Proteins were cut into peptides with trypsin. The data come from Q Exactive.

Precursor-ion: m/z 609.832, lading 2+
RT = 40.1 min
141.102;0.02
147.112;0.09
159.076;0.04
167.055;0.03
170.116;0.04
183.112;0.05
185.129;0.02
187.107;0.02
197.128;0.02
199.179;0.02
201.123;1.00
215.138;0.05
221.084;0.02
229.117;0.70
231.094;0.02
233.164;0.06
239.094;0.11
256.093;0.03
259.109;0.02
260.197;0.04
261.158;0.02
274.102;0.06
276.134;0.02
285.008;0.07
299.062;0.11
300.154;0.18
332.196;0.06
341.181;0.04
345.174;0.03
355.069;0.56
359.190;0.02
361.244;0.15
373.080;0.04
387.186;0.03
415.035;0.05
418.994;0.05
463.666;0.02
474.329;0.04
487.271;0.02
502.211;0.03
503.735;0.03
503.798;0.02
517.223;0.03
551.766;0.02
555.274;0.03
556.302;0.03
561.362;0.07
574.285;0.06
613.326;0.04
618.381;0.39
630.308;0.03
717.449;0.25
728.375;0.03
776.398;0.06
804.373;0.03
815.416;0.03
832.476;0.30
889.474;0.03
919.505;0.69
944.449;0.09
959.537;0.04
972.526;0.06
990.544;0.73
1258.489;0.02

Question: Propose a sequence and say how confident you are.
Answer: {"DLASDVGSITLK": "99%"}

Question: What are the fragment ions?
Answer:
mz,ion
147.112,y1
159.076,internal AS
185.129,internal LA
197.128,internal IT-18
201.123,a2
215.138,internal IT
229.117,b2
256.093,internal ASD-18
260.197,y2
274.102,internal ASD
300.154,b3
359.190,a4
361.244,y3
387.186,b4
474.329,y4
502.211,b5
561.362,y5
618.381,y6
717.449,y7
832.476,y8
919.505,y9
972.526,y10-18
990.544,y10

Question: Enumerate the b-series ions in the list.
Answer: b2, b3, b4 and b5.